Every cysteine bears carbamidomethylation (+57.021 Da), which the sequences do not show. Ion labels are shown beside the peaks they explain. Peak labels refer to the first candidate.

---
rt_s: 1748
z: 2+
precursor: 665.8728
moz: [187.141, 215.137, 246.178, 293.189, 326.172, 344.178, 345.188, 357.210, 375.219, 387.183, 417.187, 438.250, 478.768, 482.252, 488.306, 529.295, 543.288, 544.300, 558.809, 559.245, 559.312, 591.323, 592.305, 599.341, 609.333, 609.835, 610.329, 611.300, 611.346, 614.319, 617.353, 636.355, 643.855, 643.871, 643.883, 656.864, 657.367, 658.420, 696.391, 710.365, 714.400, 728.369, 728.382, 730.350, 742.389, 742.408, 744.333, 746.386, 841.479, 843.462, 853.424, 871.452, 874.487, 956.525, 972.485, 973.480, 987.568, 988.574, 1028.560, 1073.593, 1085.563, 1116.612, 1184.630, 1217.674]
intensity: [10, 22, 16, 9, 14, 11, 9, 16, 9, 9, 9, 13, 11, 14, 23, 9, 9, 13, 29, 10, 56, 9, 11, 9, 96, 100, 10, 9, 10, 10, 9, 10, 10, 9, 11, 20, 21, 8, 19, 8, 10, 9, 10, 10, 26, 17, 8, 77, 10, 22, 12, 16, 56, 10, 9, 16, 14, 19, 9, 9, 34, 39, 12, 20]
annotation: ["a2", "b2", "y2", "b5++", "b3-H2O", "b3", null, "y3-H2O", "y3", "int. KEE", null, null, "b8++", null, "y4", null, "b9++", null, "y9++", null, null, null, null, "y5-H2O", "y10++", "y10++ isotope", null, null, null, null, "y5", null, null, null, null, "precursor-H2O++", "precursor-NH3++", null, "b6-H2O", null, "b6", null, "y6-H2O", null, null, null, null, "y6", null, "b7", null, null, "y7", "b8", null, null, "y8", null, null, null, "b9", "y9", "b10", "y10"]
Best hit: ITELKEEIEVK - 0.99
Error: -6.1 ppm | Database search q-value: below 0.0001 | Observed mass: 1329.731 Da

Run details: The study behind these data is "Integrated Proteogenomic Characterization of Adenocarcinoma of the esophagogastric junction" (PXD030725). Species sampled: Homo sapiens. Sample conditions: material: esophagogastric junction tissue. enzyme=trypsin. The data come from autoflex.